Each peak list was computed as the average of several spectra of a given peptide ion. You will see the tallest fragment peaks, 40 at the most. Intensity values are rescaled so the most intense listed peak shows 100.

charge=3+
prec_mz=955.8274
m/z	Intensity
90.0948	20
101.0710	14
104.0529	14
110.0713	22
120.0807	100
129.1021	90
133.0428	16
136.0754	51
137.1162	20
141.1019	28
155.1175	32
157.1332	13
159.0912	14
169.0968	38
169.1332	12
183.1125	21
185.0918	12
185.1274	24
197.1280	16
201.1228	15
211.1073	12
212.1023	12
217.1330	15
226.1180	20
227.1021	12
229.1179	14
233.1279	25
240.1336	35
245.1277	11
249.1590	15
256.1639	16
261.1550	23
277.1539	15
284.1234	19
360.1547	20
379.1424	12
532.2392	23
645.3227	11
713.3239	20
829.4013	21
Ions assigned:
ion	m/z
immonium M	104.05
immonium F	120.08
y1-H2O	129.10
immonium C(cam)	133.04
immonium Y	136.08
a2	217.13
int PAA	240.13
b2	245.13
int AAL	256.16
y2	261.16
int DPA	284.12
b3	360.15
int C[Carbamidomethyl]FA	379.14
b7	713.32
Candidate: FPDPAANPYLC[Carbamidomethyl]FAALLM[Oxidation]A[Trimethyl]GLDGIKNK [0.60]

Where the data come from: Derived from Escherichia coli. Fragmentation type: HCD.